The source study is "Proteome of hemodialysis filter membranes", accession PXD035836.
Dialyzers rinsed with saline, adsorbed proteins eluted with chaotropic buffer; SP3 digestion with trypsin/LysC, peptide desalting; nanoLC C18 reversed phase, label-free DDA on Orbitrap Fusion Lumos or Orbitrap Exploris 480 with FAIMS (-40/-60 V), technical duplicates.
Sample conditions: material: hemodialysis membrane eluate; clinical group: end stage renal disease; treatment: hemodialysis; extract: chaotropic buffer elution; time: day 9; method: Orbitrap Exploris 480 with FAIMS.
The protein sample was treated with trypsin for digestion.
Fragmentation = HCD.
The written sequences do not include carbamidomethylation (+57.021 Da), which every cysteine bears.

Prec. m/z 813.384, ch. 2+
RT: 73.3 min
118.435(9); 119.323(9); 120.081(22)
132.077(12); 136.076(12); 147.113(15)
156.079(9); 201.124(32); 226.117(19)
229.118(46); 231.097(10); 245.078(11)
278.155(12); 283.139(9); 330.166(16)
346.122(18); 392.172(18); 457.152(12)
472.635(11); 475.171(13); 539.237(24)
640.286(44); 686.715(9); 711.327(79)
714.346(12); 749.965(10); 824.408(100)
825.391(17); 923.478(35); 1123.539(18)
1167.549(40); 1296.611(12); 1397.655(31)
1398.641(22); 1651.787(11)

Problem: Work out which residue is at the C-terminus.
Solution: Arginine, i.e. R.

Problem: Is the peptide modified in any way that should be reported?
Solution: Yes. To report: deamidation on Q6.

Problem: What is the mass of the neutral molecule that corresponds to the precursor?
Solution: In daltons, 1624.753, from (m/z − 1.00728) × 2.

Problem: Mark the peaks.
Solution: y3 +CGR at 392.172 | y4 +F at 539.237 | y5 +T at 640.286 | y6 +A at 711.327 | y7 +L at 824.408 | y8 +V at 923.478 | y10 +DQ(deam) at 1167.549 | y12 +TE at 1397.655 | b2 +VE at 229.118 | b3 +T at 330.166 | a2 at 201.124 | internal ET at 231.097 | internal ED at 245.078 | internal TED at 346.122 | internal ETED at 475.171 | imm. F at 120.081

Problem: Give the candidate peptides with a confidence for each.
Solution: VETEDQ(deam)VLATFCGR
Probability: 95%

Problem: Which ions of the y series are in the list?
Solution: y3, y4, y5, y6, y7, y8, y10 and y12.